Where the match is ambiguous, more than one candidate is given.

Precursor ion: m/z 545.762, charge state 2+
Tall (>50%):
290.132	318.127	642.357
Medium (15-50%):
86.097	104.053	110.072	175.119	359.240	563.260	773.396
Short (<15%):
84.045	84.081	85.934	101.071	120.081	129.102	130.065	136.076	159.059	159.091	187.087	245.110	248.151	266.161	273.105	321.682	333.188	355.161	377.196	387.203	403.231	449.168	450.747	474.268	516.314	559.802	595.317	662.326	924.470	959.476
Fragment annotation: y1 (175.119) | y3 (359.240) | y4 (474.268) | y6 (642.357) | y6++ (321.682) | y7 (773.396) | y7++ (387.203) | y8 (959.476) | b2 (318.127) | b3 (449.168) | a2 (290.132) | int. PADA (355.161) | immonium L/I (86.097) | immonium M (104.053) | immonium W (159.091)
Putative peptide: MWMPADALR (prob. 99%)
Share of listed intensity explained: 73%
Source protein: Iojap-like protein (Pden_2518, A1B511)
Position in protein: 81-89
Species: Paracoccus denitrificans

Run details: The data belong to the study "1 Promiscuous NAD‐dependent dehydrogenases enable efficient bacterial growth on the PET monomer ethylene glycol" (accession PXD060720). Source species: Paracoccus denitrificans SD1. Experimental condition: material: cells. Digest: trypsin. Recorded with HCD fragmentation (instrument: Orbitrap Exploris 480).